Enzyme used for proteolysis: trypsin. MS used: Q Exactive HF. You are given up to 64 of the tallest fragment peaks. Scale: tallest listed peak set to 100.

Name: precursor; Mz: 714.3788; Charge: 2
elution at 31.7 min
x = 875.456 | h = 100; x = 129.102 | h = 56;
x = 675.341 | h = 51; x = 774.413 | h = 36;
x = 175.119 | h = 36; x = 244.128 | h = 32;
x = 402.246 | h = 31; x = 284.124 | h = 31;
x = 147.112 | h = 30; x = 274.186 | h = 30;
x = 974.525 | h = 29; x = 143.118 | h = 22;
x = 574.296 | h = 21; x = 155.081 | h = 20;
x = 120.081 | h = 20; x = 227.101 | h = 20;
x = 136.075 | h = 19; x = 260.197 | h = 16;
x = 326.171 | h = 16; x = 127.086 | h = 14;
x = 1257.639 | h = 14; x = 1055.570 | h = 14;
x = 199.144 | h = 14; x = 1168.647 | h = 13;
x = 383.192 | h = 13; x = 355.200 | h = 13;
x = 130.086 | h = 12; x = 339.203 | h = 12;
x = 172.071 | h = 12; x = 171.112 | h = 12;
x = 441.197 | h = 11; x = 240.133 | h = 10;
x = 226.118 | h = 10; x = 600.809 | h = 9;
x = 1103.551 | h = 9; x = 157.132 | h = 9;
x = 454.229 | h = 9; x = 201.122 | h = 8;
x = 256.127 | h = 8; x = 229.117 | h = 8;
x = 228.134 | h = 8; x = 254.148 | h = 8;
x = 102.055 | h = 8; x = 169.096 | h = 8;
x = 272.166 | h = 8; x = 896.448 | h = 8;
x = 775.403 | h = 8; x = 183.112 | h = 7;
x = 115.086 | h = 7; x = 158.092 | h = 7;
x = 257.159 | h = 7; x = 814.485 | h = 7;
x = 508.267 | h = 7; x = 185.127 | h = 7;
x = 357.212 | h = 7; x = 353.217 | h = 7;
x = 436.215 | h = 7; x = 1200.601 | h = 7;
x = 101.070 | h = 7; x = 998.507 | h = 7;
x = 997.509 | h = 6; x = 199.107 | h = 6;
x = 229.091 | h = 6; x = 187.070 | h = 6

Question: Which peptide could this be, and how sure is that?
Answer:
1. AVGPQ[Deamidated]VTVTGDGVAR: very high, 98%

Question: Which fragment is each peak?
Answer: a2 at 143.118 | y1-NH3 at 158.092 | b2 at 171.112 | y1 at 175.119 | b3 at 228.134 | internal VGP at 254.148 | internal GPQ[Deamidated] at 284.124 | internal PQ[Deamidated]V at 326.171 | internal VGPQ[Deamidated] at 383.192 | y4 at 402.246 | b5-H2O at 436.215 | b5 at 454.229 | y6 at 574.296 | y12++ at 600.809 | y7 at 675.341 | y8 at 774.413 | y9 at 875.456 | y10 at 974.525 | y13 at 1257.639

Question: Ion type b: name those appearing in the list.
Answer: b2, b3 and b5.

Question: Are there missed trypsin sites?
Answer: No site was missed.

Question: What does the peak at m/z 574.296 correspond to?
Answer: m/z 574.296: y6, the last 6 residues (GDGVAR), charge 1+.

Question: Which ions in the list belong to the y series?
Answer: y1, y4, y6, y7, y8, y9, y10, y12 and y13.